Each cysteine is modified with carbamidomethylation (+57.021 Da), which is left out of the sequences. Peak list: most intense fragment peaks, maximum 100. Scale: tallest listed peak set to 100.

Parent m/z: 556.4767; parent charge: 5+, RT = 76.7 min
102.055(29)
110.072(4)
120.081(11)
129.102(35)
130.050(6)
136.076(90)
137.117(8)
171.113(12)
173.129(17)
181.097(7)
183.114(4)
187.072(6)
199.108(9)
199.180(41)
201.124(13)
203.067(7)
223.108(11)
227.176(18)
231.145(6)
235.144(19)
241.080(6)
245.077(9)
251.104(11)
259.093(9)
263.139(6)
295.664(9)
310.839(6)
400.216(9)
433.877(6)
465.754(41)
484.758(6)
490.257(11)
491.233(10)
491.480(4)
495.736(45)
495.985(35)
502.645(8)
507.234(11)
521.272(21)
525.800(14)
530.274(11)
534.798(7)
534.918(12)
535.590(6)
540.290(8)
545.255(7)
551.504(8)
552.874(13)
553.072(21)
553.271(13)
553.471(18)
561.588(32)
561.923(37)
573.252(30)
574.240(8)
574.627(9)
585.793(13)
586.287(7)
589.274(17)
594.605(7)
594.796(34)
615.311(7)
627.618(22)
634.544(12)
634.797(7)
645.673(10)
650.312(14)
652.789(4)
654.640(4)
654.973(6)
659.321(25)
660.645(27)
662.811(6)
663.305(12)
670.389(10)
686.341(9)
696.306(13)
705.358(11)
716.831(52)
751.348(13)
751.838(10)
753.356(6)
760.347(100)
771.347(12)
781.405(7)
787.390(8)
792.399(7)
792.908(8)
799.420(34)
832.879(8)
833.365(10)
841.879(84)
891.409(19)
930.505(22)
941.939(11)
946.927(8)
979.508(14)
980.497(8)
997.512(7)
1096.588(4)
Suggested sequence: LLKEGEEPTVYSDEEEPKDESARK 99%
Precursor error: +8.2 ppm; Bonds covered: 14 of 23; Protein match: Membrane-associated progesterone receptor component 1 (PGRMC1, O00264); Residues: 170-193; Species: Homo sapiens; Precursor neutral mass: 2777.347 Da
Peaks accounted for: imm E at 102.055 | y1-H2O at 129.102 | imm Y at 136.076 | internal PT-CO at 171.113 | internal TV-CO at 173.129 | internal PT-H2O at 181.097 | internal TV-H2O at 183.114 | internal EG at 187.072 | internal PT at 199.108 | a2 at 199.180 | internal TV at 201.124 | internal SD at 203.067 | internal YS-CO at 223.108 | b2 at 227.176 | y4++ at 231.145 | internal VY-CO at 235.144 | internal EE-H2O at 241.080 | internal DE at 245.077 | internal YS at 251.104 | internal EE at 259.093 | internal VY at 263.139 | y5++ at 295.664 | y8+++ at 310.839 | b7++ at 400.216 | y8++ at 465.754 | b9-H2O++ at 490.257 | y13+++ at 507.234 | y9-H2O++ at 521.272 | y9++ at 530.274 | b10-NH3++ at 540.290 | precursor-H2O^5 at 552.874 | precursor-NH3^5 at 553.072 | precursor-NH3^5 M+1 at 553.271 | precursor-NH3^5 M+2 at 553.471 | y14+++ at 561.588 | y14+++ M+1 at 561.923 | y10-H2O++ at 585.793 | y10-NH3++ at 586.287 | y15+++ at 594.605 | y10++ at 594.796 | y11-H2O++ at 650.312 | y11++ at 659.321 | y17+++ at 660.645 | y6 at 705.358 | y12++ at 716.831 | y13-H2O++ at 751.348 | y13-NH3++ at 751.838 | y13++ at 760.347 | b7-H2O at 781.405 | b7 at 799.420 | y14-H2O++ at 832.879 | y14-NH3++ at 833.365 | y14++ at 841.879 | y15++ at 891.409 | y8 at 930.505 | y16++ at 941.939 | b9-H2O at 979.508 | b9-NH3 at 980.497 | b9 at 997.512 | b10 at 1096.588

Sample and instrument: Source species: Homo sapiens. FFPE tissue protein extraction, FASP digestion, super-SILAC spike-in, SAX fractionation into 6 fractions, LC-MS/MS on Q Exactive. Experimental condition: material: FFPE prostate tissue; extract: whole cell protein extract; method: super-SILAC spike-in, SAX fractionation, Q Exactive. Peptides were generated by digestion with trypsin. Fragmentation: HCD.